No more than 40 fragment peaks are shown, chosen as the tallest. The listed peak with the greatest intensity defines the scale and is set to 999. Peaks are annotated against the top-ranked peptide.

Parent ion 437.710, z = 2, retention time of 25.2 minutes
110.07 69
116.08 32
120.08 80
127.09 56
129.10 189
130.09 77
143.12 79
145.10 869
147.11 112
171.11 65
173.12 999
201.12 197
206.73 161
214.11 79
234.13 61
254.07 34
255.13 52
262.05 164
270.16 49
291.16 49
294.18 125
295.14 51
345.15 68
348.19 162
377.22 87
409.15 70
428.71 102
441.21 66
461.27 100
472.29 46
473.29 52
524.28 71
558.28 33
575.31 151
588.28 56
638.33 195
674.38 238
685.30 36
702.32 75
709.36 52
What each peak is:
y1 +K	147.11
y2 +F	294.18
y3 +M[+15.9949]	441.21
y4 +F	588.28
y5 +N	702.32
y1-H2O	129.10
y1-NH3	130.09
y3-CH4SO	377.22
y4-CH4SO	524.28
y5-CH4SO	638.33
y5-NH3	685.30
y6-CH4SO	709.36
a2	145.10
prec-H2O^2	428.71
int. NFM[+15.9949]	409.15
immonium F	120.08
Ranking:
1. TANFM[+15.9949]FK (99%)
Elemental formula: C40H59N9O11S
Explained intensity: 43%
Order taken from the database: T1-A2

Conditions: The sample was prepared from Pyrococcus furiosus. Experimental condition: strain: HisOnly; material: His-tag affinity eluate from cell lysate; genotype: plasmid expressing 6xHis-tag only; treatment: pulldown bait: His-tag only (control); time: 12 hours growth; medium: half-strength SME with yeast extract, peptone, pyruvate; setting: 95 °C, anaerobic. enzyme=trypsin. Mass spectrometer: Q Exactive HF.